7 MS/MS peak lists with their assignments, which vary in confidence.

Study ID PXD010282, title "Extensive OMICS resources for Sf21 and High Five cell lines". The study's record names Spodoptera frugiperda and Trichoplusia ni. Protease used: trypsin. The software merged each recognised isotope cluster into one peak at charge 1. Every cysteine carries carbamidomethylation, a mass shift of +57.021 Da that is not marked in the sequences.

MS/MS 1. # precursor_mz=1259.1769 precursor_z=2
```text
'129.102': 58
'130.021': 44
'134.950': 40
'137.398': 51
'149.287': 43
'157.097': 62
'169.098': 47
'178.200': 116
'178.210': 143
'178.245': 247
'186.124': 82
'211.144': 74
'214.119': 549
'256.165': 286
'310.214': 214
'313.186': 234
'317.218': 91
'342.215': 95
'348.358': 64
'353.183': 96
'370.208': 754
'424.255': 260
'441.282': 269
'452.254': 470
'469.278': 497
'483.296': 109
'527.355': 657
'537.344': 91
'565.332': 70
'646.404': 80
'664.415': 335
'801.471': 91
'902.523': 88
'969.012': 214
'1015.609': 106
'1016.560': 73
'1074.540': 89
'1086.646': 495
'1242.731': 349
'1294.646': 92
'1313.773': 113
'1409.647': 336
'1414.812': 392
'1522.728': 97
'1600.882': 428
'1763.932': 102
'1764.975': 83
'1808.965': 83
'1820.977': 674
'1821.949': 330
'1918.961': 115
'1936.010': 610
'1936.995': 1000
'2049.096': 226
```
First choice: GVVNVIN(deam)GYGETAGVALTHHPLVAK
Posterior probability: 90%
Theoretical neutral mass: 2516.3387 Da | Precursor mass error: +0.2 ppm | Share of listed intensity explained: 70% | Observed mass: 2516.339 Da | Order not fixed by the main ion series: G1-V2, G10-E11, G14-V15, P21-L22, V23-K25
Labelled peaks: 370.208 b4; 1820.977 y18; 527.355 y5; 1936.010 y19; 214.119 VN internal; 469.278 b5; 1086.646 y10; 452.254 b5-NH3; 1600.882 y16; 1414.812 y14; 1242.731 y12; 664.415 y6; 256.165 b3; 441.282 a5; 313.186 VVN internal; 2049.096 y20; 310.214 PLV internal; 1918.961 y19-NH3; 1313.773 y13; 1015.609 y9; 1763.932 y17; 353.183 b4-NH3; 342.215 a4; 317.218 y3; 801.471 y7; 902.523 y8; 186.124 VN-CO internal; 211.144 PL internal; 565.332 b6-NH3; 157.097 b2; 129.102 a2

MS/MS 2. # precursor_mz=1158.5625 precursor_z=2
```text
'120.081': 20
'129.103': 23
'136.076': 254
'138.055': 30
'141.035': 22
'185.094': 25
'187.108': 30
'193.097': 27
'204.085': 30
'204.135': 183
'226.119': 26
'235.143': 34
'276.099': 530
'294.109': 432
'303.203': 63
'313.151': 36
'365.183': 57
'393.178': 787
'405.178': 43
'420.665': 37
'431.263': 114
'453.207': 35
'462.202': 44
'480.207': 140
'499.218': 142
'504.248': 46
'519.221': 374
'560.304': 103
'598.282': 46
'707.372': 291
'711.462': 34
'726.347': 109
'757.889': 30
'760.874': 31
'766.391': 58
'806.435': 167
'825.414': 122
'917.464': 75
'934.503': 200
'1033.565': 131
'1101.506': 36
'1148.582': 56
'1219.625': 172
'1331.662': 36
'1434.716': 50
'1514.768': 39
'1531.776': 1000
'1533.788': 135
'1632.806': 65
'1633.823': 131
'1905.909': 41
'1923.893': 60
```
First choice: (carb)-SYVSGFTPSQADVQVFEQVGK
Posterior probability: 90%
Theoretical neutral mass: 2315.1070 Da | Precursor mass error: +1.5 ppm | Share of listed intensity explained: 86% | Observed mass: 2315.110 Da | Order not fixed by the main ion series: S1-Y2, G5-F6, S9-Q10, G20-K21
Labelled peaks: 1531.776 y14; 393.178 b3; 276.099 b2-H2O; 294.109 b2; 519.221 b5-H2O; 707.372 y6; 136.076 Y immonium; 934.503 y8; 204.135 y2; 1219.625 y11; 806.435 y7; 499.218 PSQAD internal; 480.207 b4; 1033.565 y9; 431.263 y4; 560.304 y5; 917.464 y8-NH3; 1632.806 y15; 303.203 y3; 766.391 y14²⁺; 365.183 a3; 1148.582 y10; 1434.716 y13; 504.248 QVFE internal; 598.282 PSQADV internal; 462.202 b4-H2O; 405.178 FEQ internal; 1905.909 y18-H2O; 1514.768 y14-NH3; 313.151 PSQ internal; 187.108 y2-NH3; 757.889 y14-NH3²⁺; 129.103 y1-H2O; 120.081 F immonium

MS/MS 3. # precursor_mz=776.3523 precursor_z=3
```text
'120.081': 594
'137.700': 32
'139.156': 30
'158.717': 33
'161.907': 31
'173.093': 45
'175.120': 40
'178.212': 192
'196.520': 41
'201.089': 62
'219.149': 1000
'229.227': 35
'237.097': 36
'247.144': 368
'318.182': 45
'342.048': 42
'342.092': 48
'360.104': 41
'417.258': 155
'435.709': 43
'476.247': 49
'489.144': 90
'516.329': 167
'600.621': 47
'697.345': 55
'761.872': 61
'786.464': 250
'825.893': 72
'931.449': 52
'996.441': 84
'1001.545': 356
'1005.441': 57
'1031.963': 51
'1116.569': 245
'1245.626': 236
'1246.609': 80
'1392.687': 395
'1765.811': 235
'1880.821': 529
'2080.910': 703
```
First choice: FVAEN(deam)DEEFEDSQGNVVNRK
Posterior probability: 95%
Theoretical neutral mass: 2326.0349 Da | Precursor mass error: +0.1 ppm | Share of listed intensity explained: 87% | Observed mass: 2326.035 Da | Order not fixed by the main ion series: F1-V2, S12-Q13, G14-V16, N18-K20
Labelled peaks: 219.149 a2; 2080.910 y18; 120.081 F immonium; 1880.821 y16; 1392.687 y12; 247.144 b2; 1001.545 y9; 786.464 y7; 1116.569 y10; 1245.626 y11; 1765.811 y15; 516.329 y4; 417.258 y3; 489.144 EN(deam)DE internal; 996.441 y17-H2O²⁺; 825.893 y14²⁺; 201.089 AE internal; 1005.441 y17²⁺; 1031.963 y18-H2O²⁺; 342.092 EN(deam)D-H2O internal; 173.093 AE-CO internal; 318.182 b3; 360.104 EN(deam)D internal

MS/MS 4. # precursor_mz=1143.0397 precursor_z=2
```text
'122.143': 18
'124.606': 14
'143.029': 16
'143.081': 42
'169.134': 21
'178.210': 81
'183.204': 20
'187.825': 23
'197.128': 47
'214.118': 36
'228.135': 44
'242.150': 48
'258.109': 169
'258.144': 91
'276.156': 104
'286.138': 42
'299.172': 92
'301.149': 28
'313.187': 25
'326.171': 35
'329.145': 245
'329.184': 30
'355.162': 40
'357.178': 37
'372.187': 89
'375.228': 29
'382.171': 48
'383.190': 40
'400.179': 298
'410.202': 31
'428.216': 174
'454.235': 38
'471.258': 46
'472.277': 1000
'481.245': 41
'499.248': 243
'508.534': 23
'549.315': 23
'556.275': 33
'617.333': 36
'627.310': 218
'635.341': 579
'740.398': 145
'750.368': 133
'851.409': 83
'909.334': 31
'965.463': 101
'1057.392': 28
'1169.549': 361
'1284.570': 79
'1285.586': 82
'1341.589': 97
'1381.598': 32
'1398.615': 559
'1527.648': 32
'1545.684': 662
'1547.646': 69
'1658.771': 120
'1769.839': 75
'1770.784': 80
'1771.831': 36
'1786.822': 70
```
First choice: AAADAVQIFGGN(deam)GFNTDYPVEK
Posterior probability: 99%
Theoretical neutral mass: 2284.0648 Da | Precursor mass error: +0.0 ppm | Share of listed intensity explained: 85% | Observed mass: 2284.065 Da | Order not fixed by the main ion series: G13-F14, E21-K22
Labelled peaks: 472.277 y4; 1545.684 y14; 635.341 y5; 1398.615 y13; 1169.549 y10; 400.179 b5; 329.145 b4; 499.248 b6; 627.310 b7; 258.109 AAD internal; 740.398 b8; 750.368 y6; 1658.771 y15; 276.156 y2; 965.463 y8; 1341.589 y12; 299.172 AVQ internal; 258.144 y2-H2O; 372.187 a5; 851.409 y7; 1284.570 y11; 1786.822 y16; 242.150 QI internal; 382.171 b5-H2O; 197.128 PV internal; 471.258 a6; 228.135 VQ internal; 143.081 b2; 286.138 DAV internal; 481.245 b6-H2O; 357.178 ADAV internal; 214.118 b3; 617.333 y5-H2O; 326.171 PVE internal; 1381.598 y13-NH3; 375.228 y3; 301.149 a4; 169.134 PV-CO internal

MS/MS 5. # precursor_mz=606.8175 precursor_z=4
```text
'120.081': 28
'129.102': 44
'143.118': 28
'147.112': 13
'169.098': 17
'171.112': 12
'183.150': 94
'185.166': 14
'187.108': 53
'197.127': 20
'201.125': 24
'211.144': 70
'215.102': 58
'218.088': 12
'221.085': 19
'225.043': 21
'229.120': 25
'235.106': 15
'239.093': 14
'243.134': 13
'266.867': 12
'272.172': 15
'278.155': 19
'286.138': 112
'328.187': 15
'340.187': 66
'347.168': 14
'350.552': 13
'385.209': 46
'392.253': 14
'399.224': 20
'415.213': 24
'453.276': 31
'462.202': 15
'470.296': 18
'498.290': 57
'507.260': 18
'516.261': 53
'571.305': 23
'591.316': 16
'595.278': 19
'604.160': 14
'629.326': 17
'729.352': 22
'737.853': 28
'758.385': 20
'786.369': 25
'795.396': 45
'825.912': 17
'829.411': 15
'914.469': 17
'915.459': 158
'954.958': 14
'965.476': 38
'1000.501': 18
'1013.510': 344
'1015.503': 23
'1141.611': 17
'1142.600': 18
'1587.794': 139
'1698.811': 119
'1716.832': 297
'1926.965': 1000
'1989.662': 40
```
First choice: VDLGIPLELW(diox)DKPSAEITHMK
Posterior probability: 85%
Theoretical neutral mass: 2423.2406 Da | Precursor mass error: +0.1 ppm | Share of listed intensity explained: 84% | Observed mass: 2423.241 Da | Order not fixed by the main ion series: V1-D2, W10-D11, P13-A15, E16-I17
Labelled peaks: 1926.965 y16; 1013.510 y9; 1716.832 y14; 915.459 y15²⁺; 1587.794 y13; 1698.811 y14-H2O; 286.138 DLG internal; 183.150 IP-CO internal; 211.144 IP internal; 340.187 PLE internal; 215.102 b2; 498.290 b5; 187.108 a2; 516.261 y4; 385.209 b4; 129.102 y1-H2O; 143.118 LG-CO internal; 737.853 y12²⁺; 229.120 DL internal; 786.369 PLELW(diox)D internal; 415.213 y3; 201.125 DL-CO internal; 571.305 y10²⁺; 729.352 y12-NH3²⁺; 758.385 y6; 399.224 DLGI internal; 278.155 y2; 470.296 a5; 507.260 y9²⁺; 1141.611 y10; 328.187 b3; 462.202 W(diox)DK internal; 243.134 LE internal; 147.112 y1; 171.112 LG internal

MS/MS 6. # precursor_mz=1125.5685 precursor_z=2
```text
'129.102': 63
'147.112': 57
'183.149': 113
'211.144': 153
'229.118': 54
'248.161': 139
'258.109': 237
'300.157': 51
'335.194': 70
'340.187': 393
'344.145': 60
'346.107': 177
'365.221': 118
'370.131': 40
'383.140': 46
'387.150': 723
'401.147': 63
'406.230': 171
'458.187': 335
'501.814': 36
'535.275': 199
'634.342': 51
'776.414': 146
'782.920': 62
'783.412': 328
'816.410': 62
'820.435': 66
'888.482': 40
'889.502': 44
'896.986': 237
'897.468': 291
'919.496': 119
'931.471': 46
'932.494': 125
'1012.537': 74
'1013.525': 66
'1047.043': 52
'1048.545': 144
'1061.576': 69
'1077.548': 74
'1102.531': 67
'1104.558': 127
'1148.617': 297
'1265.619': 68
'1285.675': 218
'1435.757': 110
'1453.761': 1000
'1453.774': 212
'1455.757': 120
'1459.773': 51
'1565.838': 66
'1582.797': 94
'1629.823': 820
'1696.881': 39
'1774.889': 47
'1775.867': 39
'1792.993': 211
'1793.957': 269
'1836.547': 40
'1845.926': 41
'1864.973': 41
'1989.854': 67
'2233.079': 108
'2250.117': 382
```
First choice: (carb)-DVEAPLEPAHSTAIAAVEASTK
Posterior probability: 85%
Theoretical neutral mass: 2249.1176 Da | Precursor mass error: +2.2 ppm | Share of listed intensity explained: 56% | Observed mass: 2249.122 Da | Order not fixed by the main ion series: D1-V2, P5-L6, P8-A9, T12-A13
Labelled peaks: 1453.761 y15; 387.150 b3; 340.187 PLE internal; 2250.117 prec; 458.187 b4; 1148.617 y12; 896.986 y18²⁺; 258.109 b2; 1285.675 y13; 535.275 y5; 406.230 y4; 211.144 PL internal; 776.414 y8; 248.161 y2; 932.494 y19²⁺; 183.149 PL-CO internal; 1435.757 y15-H2O; 1582.797 y16; 335.194 y3; 1061.576 y11; 1102.531 b10; 129.102 y1-H2O; 147.112 y1; 229.118 VE internal; 300.157 VEA internal; 634.342 y6; 889.502 y9

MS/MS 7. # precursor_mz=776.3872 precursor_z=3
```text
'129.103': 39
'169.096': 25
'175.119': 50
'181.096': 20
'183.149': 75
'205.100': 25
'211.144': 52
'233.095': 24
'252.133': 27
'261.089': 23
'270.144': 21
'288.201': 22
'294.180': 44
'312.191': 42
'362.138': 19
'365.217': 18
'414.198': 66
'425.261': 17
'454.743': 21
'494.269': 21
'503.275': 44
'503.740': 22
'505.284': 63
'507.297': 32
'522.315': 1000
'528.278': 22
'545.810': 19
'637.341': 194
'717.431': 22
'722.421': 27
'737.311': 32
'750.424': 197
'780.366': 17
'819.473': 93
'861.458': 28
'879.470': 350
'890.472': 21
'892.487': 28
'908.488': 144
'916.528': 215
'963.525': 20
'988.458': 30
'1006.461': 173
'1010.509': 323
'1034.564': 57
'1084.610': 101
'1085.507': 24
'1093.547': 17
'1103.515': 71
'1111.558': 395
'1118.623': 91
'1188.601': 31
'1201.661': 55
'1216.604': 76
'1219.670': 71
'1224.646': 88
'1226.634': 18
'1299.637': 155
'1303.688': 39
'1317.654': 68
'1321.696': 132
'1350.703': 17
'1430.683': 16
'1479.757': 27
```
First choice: KSES(ph)PKPTAPLTMEIDPHLR
Posterior probability: 60%
Other contenders: KS(ph)ESPKPTAPLTMEIDPHLR (25%)
The fragments leave the site open.
Observed mass: 2326.140 Da
Labelled peaks (first sequence): 522.315 y4; 1111.558 y9; 879.470 y7; 1010.509 y8; 750.424 y6; 637.341 y5; 1006.461 b9; 1299.637 b12-H2O; 908.488 y16²⁺; 1321.696 y11; 1118.623 b11-H3PO4; 1224.646 y10; 1216.604 b11; 183.149 PL-CO internal; 1219.670 b12-H3PO4; 1103.515 b10; 1317.654 b12; 414.198 b4-H3PO4; 505.284 y4-NH3; 211.144 PL internal; 175.119 y1; 294.180 PLT-H2O internal; 503.275 b10-H3PO4²⁺; 312.191 PLT internal; 1303.688 y11-H2O; 1188.601 a11; 988.458 b9-H2O; 861.458 y7-H2O; 1479.757 b14-H3PO4; 252.133 PTA-H2O internal; 169.096 AP internal; 205.100 TM-CO internal; 1085.507 b10-H2O; 233.095 TM internal; 261.089 ME internal; 503.740 b9²⁺; 288.201 y2; 454.743 b9-H3PO4²⁺; 270.144 PTA internal; 362.138 TME internal; 1093.547 y9-H2O; 425.261 y3; 780.366 b14-H2O²⁺; 1350.703 b13-H3PO4; 1430.683 b13-H2O